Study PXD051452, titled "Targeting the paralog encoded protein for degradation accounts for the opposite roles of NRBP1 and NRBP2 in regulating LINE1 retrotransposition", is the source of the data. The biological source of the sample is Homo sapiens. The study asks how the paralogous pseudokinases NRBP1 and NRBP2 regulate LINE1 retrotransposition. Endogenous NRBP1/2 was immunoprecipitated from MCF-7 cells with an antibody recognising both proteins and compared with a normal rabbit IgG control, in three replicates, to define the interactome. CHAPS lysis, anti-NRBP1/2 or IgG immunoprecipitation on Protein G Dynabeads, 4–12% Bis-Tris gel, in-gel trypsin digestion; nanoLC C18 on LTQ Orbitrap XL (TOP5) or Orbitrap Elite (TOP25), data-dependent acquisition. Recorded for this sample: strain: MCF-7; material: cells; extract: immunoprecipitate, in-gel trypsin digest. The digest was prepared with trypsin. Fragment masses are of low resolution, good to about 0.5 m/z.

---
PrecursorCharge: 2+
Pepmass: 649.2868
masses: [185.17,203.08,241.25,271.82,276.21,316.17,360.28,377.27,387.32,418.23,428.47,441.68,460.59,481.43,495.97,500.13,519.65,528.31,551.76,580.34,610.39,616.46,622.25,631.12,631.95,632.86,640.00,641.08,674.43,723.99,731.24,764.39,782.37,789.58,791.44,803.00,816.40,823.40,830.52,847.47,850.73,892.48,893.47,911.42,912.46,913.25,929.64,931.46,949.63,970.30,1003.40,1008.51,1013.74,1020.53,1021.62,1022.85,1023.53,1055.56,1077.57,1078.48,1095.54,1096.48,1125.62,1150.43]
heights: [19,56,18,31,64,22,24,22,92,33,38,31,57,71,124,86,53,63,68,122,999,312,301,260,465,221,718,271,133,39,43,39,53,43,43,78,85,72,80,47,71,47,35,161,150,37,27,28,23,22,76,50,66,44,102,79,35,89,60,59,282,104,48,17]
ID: [Acetyl]-AEGPGRGDEPSPS
Est. probability: 90%
Modified residues: acetylation on the N-terminus; Precursor mass error: +0.6 ppm; Backbone bonds with an ion: 7 of 12; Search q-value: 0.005; Precursor neutral mass: 1296.559 Da
Peak assignments: 185.17 = y2-H2O+; 203.08 = y2+; 387.32 = y4+; 495.97 = b10-H2O++; 500.13 = y10++; 528.31 = y11++; 610.39 = b6+; 640.00 = prec-H2O++; 764.39 = b8-H2O+; 782.37 = b8+; 911.42 = b9+; 1008.51 = b10+; 1055.56 = y11+; 1077.57 = b11-H2O+; 1095.54 = b11+; 1096.48 = b11+ iso1